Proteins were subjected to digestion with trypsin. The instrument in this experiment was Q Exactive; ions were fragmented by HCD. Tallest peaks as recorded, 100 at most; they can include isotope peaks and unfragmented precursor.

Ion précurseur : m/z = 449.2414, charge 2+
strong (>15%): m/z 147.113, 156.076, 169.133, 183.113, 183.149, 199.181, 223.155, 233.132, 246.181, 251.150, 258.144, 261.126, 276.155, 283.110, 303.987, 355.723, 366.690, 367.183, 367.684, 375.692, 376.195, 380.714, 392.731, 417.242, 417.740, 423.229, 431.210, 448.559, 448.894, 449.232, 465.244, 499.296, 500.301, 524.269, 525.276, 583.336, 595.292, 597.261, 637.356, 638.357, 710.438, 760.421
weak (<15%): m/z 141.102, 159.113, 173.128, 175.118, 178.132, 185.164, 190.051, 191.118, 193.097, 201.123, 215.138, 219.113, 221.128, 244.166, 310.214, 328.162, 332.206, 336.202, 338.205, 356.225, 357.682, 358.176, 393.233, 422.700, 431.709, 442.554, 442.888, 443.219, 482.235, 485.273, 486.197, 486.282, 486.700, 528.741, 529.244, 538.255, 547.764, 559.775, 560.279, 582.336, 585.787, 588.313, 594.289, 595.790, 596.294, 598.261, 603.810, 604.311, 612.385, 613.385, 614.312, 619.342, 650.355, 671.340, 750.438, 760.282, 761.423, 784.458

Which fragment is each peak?
147.113 y1, 233.132 a2, 258.144 y2-H2O, 261.126 b2, 276.155 y2, 310.214 b3-CH4SO, 417.242 p-CH4SO++, 417.740 p-CH4SO++ isotope, 524.269 y4, 525.276 y4 isotope, 604.311 b5-H2O, 619.342 y5-H2O, 637.356 y5, 638.357 y5 isotope, 750.438 y6

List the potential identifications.
1) M[+15.9949]ILTFEK [99%]

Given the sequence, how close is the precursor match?
The theoretical m/z is 449.2411, which gives an error of +0.6 ppm.

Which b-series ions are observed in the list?
b2.